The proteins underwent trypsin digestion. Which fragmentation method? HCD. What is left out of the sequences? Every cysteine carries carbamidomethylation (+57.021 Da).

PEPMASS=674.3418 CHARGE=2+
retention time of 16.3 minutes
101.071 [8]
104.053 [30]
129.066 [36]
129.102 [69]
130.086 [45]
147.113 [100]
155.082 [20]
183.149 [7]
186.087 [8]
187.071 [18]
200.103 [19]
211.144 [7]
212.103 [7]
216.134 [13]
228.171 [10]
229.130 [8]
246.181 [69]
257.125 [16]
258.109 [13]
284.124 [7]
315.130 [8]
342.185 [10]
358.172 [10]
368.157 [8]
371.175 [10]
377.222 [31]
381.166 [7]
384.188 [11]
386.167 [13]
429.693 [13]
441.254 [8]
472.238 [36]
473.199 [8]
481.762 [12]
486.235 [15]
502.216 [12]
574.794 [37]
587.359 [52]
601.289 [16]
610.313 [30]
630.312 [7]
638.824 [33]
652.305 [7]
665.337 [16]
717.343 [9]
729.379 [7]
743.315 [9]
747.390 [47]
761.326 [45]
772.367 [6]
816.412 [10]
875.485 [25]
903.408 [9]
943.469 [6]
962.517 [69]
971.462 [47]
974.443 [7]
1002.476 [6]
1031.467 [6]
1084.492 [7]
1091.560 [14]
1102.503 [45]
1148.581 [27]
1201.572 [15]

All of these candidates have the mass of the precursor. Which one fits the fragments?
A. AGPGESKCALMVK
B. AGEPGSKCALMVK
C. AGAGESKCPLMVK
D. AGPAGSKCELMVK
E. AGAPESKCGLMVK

AGAGESKCPLMVK, listed as C.

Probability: 0.99
Peak labels: 147.113 -> y(1); 246.181 -> y(2); 129.102 -> y(1)-H2O; 962.517 -> y(8); 587.359 -> y(5); 747.390 -> y(6); 971.462 -> b(10); 1102.503 -> b(11); 130.086 -> y(1)-NH3; 761.326 -> b(8); 574.794 -> y(10)^2+; 129.066 -> b(2); 638.824 -> y(12)^2+; 377.222 -> y(3); 610.313 -> y(11)^2+; 104.053 -> imm M; 1148.581 -> y(10); 875.485 -> y(7); 200.103 -> b(3); 187.071 -> int. GE; 257.125 -> b(4); 601.289 -> b(7); 665.337 -> parent-H2O^2+; 1201.572 -> b(12); 486.235 -> b(10)^2+; 1091.560 -> y(9); 429.693 -> b(9)^2+; 258.109 -> int. AGE; 216.134 -> int. SK; 386.167 -> b(5); 502.216 -> int. CPLM; 481.762 -> y(8)^2+; 358.172 -> a(5); 228.171 -> y(2)-H2O; 342.185 -> int. PLM; 371.175 -> int. CPL; 743.315 -> b(8)-H2O; 101.071 -> a(2); 473.199 -> b(6); 186.087 -> int. GAG; 441.254 -> int. PLMV; 229.130 -> a(4); 368.157 -> b(5)-H2O; 315.130 -> int. GAGE; 381.166 -> b(8)^2+; 630.312 -> y(12)-NH3^2+; 1084.492 -> b(11)-H2O; 211.144 -> int. PL; 183.149 -> int. PL-CO; 943.469 -> a(10)